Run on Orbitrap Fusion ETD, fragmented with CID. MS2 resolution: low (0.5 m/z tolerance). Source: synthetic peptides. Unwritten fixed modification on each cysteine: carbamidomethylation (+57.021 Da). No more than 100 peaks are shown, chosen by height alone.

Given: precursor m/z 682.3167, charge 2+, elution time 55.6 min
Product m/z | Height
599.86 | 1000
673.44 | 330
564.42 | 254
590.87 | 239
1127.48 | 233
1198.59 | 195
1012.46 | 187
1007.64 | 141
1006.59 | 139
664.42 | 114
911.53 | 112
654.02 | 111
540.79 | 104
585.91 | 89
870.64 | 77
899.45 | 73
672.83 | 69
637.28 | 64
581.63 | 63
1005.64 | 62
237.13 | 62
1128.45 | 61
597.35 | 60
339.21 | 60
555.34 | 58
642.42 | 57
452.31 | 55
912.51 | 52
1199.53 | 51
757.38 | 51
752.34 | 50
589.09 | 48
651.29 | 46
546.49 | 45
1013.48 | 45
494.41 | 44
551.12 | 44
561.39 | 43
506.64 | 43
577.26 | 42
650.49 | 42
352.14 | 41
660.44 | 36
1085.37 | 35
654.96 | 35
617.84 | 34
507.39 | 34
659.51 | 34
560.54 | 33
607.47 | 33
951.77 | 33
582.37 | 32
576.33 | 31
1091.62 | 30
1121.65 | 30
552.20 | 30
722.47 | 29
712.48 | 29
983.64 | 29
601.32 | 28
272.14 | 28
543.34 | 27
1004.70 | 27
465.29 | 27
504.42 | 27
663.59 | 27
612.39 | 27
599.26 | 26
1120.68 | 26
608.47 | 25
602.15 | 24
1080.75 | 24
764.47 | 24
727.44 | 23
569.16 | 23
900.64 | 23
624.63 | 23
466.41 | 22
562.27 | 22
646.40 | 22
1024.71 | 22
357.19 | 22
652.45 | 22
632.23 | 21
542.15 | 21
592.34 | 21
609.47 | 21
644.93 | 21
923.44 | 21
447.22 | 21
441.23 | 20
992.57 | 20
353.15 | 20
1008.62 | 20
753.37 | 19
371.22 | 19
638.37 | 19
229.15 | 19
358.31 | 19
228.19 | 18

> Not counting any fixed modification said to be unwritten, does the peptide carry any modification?
No, there is none to report.

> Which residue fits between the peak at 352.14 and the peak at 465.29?
Observed 113.15, residue mass 113.08, matched to leucine or isoleucine (L/I).

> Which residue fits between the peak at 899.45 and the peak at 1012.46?
gap=113.01; residue=leucine or isoleucine (L/I); residue mass=113.08

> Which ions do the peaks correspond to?
y2 at 237.13; y3 at 352.14; y4 at 465.29; y5 at 612.39; y8 at 923.44; b4 at 441.23; b6 at 637.28; b7 at 752.34; b8 at 899.45; b9 at 1012.46; b10 at 1127.48; b10++ at 564.42; b11 at 1198.59; b11++ at 599.86; y4-H2O at 447.22; b11-H2O++ at 590.87; precursor-H2O++ at 673.44; b6 M+1 at 638.37; b7 M+1 at 753.37; b8 M+1 at 900.64; b9 M+1 at 1013.48; b10 M+1 at 1128.45; b11 M+1 at 1199.53

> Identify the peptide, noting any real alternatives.
DSTHPVDFLDAF (99%)

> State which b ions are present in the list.
b4, b6, b7, b8, b9, b10 and b11.

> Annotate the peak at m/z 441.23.
Identity of m/z 441.23: b4 - the first 4 residues (DSTH), charge 1+.